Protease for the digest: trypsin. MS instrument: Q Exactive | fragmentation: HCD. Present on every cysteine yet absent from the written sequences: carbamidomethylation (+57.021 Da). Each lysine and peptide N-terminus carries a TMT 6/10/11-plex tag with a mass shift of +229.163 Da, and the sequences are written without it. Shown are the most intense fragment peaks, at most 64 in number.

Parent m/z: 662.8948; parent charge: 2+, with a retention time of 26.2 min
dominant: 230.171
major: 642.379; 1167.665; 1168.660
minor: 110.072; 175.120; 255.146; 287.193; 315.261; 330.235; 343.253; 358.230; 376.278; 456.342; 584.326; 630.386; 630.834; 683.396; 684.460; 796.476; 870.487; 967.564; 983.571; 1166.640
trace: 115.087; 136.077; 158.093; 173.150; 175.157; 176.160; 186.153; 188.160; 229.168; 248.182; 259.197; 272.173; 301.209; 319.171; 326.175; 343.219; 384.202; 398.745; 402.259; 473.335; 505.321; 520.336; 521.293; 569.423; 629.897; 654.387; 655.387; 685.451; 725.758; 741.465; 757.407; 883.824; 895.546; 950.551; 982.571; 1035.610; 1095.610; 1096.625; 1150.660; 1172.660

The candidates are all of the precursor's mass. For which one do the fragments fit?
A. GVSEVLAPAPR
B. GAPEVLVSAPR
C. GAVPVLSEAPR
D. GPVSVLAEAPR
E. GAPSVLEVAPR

B, peptide GAPEVLVSAPR.

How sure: 99%
Ion assignments:
158.09  y1-NH3
175.12  y1
230.17  tag ion
255.15  y2-NH3
259.20  a1
272.17  y2
287.19  b1
326.18  PEV internal
330.24  a2
358.23  b2
584.33  b4
654.39  precursor-NH3^2+
683.40  b5
741.47  y7
796.48  b6
895.55  b7
967.56  y9
982.57  b8
1035.61  b9-H2O
1150.66  b10